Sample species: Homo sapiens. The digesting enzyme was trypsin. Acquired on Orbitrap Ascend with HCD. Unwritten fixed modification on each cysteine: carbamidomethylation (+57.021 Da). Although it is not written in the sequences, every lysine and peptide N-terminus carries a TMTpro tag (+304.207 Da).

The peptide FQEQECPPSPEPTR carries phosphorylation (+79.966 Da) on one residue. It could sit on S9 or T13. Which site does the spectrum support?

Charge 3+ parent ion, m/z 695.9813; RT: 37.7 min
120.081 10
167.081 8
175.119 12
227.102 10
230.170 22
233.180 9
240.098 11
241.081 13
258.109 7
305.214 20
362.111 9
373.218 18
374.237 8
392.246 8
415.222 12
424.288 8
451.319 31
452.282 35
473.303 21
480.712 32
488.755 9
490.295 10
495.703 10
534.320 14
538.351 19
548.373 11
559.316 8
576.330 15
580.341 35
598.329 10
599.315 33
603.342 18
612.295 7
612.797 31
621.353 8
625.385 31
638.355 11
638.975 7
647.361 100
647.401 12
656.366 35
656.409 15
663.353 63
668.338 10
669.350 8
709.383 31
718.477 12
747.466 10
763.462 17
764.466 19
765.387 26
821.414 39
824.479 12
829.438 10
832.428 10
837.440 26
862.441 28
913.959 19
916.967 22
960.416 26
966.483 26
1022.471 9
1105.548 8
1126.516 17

The modification is assigned to S9: FQEQECPPS[Phospho]PEPTR. What is seen for y3+ at 373.218 and y5+ at 599.315 fits S9 and does not fit T13.

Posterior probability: 99%
What each peak is: y1+ +R (175.119) | y3+ +PT (373.218) | y5+ +PE (599.315) | y8+ +PPS[Phospho] (960.416) | y8++ (480.712) | b1+ +F (452.282) | b2+ +Q (580.341) | b3+ +E (709.383) | b4+ +Q (837.440) | b5+ +E (966.483) | b6+ +C (1126.516) | y6-H3PO4+ (668.338) | y7-H3PO4+ (765.387) | y8-H3PO4+ (862.441) | y9-H3PO4+ (1022.471) | a1+ (424.288) | PPS[Phospho] internal (362.111) | imm. F (120.081) | cleaved tag (305.214)